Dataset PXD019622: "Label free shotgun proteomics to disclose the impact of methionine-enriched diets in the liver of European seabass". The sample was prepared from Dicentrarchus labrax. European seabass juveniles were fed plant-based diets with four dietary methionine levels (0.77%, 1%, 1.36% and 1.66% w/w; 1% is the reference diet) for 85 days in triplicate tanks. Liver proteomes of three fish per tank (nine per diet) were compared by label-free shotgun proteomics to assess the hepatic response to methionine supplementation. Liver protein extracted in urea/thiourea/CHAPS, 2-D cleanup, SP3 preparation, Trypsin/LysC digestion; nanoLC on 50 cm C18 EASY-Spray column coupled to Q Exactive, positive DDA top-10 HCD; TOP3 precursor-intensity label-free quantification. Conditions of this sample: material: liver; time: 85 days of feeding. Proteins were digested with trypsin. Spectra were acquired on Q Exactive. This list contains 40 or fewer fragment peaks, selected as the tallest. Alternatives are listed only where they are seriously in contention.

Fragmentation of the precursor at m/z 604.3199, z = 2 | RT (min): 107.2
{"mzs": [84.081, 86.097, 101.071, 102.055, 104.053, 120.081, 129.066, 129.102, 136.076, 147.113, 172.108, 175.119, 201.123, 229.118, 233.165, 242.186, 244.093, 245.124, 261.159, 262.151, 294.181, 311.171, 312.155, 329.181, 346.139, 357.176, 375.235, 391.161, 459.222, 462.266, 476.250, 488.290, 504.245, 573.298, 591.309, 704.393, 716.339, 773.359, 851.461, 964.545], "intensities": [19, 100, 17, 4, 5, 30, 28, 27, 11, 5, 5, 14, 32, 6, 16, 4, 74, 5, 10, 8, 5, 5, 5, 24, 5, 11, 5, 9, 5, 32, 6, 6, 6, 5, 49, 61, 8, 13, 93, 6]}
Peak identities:
imm L/I	86.097
y(7)	851.461
b(2)	244.093
int. IS	201.123
imm F	120.081
y(1)-18	129.102
a(3)	329.181
imm K-17	84.081
a(1)	101.071
b(3)	357.176
y(8)	964.545
int. DI	229.118
y(2)	294.181
int. SKEN	459.222
y(1)	147.113
imm E	102.055
Likeliest peptide: QDISKENVFK - very likely, 90%
Mods: none | Elemental formula: C53H86N14O18 | Precursor error: +0.7 ppm | Bond coverage: 4 of 9 | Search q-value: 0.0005 | Organism: Dicentrarchus labrax